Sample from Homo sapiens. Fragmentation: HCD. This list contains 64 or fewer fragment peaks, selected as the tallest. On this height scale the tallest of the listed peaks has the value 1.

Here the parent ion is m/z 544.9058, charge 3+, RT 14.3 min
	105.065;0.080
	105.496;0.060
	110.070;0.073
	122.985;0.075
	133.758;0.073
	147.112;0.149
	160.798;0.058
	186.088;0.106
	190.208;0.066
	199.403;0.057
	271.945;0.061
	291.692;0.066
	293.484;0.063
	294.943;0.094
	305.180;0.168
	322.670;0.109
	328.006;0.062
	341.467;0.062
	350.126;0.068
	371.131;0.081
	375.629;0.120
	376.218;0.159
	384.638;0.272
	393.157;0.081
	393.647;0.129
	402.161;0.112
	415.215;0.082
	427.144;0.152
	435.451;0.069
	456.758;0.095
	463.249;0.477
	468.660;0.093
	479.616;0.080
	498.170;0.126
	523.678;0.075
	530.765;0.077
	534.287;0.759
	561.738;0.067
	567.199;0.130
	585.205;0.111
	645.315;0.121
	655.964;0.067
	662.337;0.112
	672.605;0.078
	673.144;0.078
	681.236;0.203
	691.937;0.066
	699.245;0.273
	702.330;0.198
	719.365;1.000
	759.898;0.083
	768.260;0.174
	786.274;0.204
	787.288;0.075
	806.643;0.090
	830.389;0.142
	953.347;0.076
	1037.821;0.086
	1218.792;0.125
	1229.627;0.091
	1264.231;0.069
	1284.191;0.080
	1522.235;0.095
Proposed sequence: EC(+57.02)HASNSQGQASASAK, 0.99
PTMs: carbamidomethylation on C2; Precursor error: -0.1 ppm; Matched intensity: 66%; Protein's organism: Homo sapiens; Observed mass: 1631.696 Da; Stretches of unproven order: E1-H3, S14-A15
Matched peaks:
| m/z | ion |
|---|---|
| 147.112 | y(1) +K |
| 305.180 | y(3) +SA |
| 376.218 | y(4) +A |
| 463.249 | y(5) +S |
| 534.287 | y(6) +A |
| 662.337 | y(7) +Q |
| 719.365 | y(8) +G |
| 427.144 | b(3) +EC(+57.02)H |
| 498.170 | b(4) +A |
| 585.205 | b(5) +S |
| 699.245 | b(6) +N |
| 350.126 | b(6)++ |
| 786.274 | b(7) +S |
| 393.647 | b(7)++ |
| 645.315 | y(7)-NH3 |
| 322.670 | y(7)-H2O++ |
| 702.330 | y(8)-NH3 |
| 830.389 | y(9)-NH3 |
| 415.215 | y(9)-H2O++ |
| 567.199 | b(5)-H2O |
| 681.236 | b(6)-H2O |
| 768.260 | b(7)-H2O |
| 384.638 | b(7)-H2O++ |
| 953.347 | b(9)-H2O |
| 186.088 | internal QG |
| 110.070 | imm H |